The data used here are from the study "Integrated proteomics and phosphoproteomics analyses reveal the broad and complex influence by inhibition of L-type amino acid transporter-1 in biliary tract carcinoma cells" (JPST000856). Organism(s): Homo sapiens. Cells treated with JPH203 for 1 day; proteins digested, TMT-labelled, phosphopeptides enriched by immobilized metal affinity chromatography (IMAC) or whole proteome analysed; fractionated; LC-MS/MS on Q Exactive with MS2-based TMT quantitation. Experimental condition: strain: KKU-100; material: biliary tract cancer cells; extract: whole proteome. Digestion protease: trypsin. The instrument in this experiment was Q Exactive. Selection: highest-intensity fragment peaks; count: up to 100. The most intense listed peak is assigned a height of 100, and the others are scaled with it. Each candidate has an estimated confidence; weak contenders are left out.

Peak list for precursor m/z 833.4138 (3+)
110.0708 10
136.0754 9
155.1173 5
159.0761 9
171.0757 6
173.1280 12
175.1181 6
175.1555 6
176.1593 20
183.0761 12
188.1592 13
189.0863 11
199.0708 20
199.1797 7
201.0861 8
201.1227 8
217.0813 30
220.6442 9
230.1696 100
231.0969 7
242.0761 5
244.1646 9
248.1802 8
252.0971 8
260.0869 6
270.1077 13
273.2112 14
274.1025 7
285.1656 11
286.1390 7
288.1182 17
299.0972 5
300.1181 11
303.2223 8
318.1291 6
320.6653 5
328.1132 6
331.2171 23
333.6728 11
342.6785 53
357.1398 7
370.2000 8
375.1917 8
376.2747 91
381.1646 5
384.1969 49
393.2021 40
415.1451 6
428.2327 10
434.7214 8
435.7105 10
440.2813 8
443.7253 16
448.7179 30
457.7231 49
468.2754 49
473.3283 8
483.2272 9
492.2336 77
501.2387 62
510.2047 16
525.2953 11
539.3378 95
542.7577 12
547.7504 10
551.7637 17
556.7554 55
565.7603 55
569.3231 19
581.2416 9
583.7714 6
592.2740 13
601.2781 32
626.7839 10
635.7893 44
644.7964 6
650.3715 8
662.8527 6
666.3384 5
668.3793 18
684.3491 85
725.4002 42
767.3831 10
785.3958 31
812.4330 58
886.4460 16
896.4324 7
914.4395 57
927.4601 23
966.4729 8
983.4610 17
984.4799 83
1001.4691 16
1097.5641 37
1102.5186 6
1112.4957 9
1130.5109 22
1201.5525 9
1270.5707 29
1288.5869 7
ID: [TMT6plex]-THTDTESEASILGDSGEYK[TMT6plex] 99%
Modified residues: a TMT 6/10/11-plex tag on the N-terminus and a TMT 6/10/11-plex tag on K19
Calculated mass: 2497.2226 Da
Precursor mass error: -1.2 ppm
Bond coverage: 18 of 18
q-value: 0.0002
From protein: Peptidyl-tRNA hydrolase 2, mitochondrial (PTRH2, Q9Y3E5)
Residues: 48-66
Organism: Homo sapiens
Observed mass: 2497.220 Da
Residues whose order the peaks leave open: none
Fragment assignments: 110.07 (imm. H) | 136.08 (imm. Y) | 159.08 (int AS) | 173.13 (int SI-CO) | 183.08 (int EA-H2O) | 189.09 (int TD-CO) | 199.07 (int TD-H2O) | 201.09 (int EA) | 201.12 (int SI) | 217.08 (int TD) | 230.17 (whole tag) | 231.10 (int TE) | 242.08 (int GDS-H2O) | 260.09 (int GDS) | 270.11 (int SEA-H2O) | 274.10 (int SGE) | 285.17 (b3++) | 286.14 (int LGD) | 288.12 (int SEA) | 300.12 (int TDT-H2O) | 303.22 (a1+) | 318.13 (int TDT) | 331.22 (b1+) | 333.67 (b4-H2O++) | 342.68 (b4++) | 376.27 (y1+) | 384.20 (b5-H2O++) | 393.20 (b5++) | 440.28 (a2+) | 448.72 (b6-H2O++) | 457.72 (b6++) | 468.28 (b2+) | 492.23 (b7-H2O++) | 501.24 (b7++) | 539.34 (y2+) | 556.76 (b8-H2O++) | 565.76 (b8++) | 569.32 (b3+) | 592.27 (b9-H2O++) | 601.28 (b9++) | 635.79 (b10-H2O++) | 644.80 (b10++) | 650.37 (y3-H2O+) | 666.34 (b4-H2O+) | 668.38 (y3+) | 684.35 (b4+) | 725.40 (y4+) | 767.38 (b5-H2O+) | 785.40 (b5+) | 812.43 (y5+) | 886.45 (a6+) | 896.43 (b6-H2O+) | 914.44 (b6+) | 927.46 (y6+) | 966.47 (y7-H2O+) | 983.46 (b7-H2O+) | 984.48 (y7+) | 1001.47 (b7+) | 1097.56 (y8+) | 1102.52 (a8+) | 1112.50 (b8-H2O+) | 1130.51 (b8+) | 1201.55 (b9+) | 1270.57 (b10-H2O+) | 1288.59 (b10+)